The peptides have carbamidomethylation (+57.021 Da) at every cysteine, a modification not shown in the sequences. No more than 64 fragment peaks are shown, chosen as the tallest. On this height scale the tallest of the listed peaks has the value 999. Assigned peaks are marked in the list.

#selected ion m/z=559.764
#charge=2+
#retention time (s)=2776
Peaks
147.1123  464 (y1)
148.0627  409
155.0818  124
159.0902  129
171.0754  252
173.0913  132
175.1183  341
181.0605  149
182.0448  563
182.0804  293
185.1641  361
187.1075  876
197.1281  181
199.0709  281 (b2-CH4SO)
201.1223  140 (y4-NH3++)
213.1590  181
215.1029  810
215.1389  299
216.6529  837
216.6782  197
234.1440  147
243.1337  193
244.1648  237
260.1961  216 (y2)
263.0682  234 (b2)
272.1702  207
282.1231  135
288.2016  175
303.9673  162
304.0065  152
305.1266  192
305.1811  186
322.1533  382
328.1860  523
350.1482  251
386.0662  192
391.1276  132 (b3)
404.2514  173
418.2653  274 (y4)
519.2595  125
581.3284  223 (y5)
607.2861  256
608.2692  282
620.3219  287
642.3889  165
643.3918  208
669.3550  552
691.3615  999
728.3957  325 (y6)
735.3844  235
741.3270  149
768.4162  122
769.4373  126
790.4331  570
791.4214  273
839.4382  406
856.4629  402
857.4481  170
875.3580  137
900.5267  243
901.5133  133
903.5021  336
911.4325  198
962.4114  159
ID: DM(ox)QFYGTLK
Probability correct: 90%
Modified residues: oxidation on M2
Molecular formula: C50H75N11O16S
Calculated monoisotopic mass: 1117.5114 Da
Intensity explained: 13%
Bonds covered: 6 of 8
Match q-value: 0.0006
Precursor neutral mass: 1117.513 Da
Order not shown by the fragments: D1-M2, G6-T7

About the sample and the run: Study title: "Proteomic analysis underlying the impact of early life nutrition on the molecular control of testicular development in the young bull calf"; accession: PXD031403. Sample: Bos taurus. Proteins were digested with trypsin. Which instrument and fragmentation? Q Exactive and HCD.